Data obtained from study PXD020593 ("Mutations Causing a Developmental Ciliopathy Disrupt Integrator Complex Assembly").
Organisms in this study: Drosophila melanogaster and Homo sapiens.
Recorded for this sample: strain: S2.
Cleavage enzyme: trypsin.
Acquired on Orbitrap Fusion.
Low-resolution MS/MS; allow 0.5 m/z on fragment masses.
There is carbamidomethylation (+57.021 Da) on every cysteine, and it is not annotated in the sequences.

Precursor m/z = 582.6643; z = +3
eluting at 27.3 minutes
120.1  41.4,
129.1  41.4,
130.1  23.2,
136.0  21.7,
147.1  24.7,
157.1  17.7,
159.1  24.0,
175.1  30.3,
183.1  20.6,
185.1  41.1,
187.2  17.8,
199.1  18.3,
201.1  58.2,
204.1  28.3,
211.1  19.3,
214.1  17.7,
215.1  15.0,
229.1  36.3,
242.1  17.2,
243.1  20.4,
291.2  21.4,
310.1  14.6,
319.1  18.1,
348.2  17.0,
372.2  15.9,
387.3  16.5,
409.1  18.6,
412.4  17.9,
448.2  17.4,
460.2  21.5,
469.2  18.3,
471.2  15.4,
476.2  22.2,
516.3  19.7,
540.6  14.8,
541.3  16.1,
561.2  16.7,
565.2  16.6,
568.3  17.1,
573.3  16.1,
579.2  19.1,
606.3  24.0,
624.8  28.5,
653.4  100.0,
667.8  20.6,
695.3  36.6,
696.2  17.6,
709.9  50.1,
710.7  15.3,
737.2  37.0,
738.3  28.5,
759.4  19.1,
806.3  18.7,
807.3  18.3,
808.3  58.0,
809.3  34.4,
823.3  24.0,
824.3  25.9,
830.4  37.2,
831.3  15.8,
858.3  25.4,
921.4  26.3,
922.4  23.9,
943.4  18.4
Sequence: EVVIGPAHIGVLLEDGK
Certainty: 99%
Lower-ranked matches: none
PTMs: none; Monoisotopic mass: 1744.9723 Da; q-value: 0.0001
Assignments: 129.1 -> y1-H2O, 147.1 -> y1, 201.1 -> a2, 204.1 -> y2, 211.1 -> b2-H2O, 229.1 -> b2, 310.1 -> b3-H2O, 319.1 -> y3, 387.3 -> y7^2, 448.2 -> y4, 561.2 -> y5, 624.8 -> y12^2, 653.4 -> y13^2, 709.9 -> y14^2, 759.4 -> y15^2, 830.4 -> y8, 831.3 -> y8 M+1, 943.4 -> y9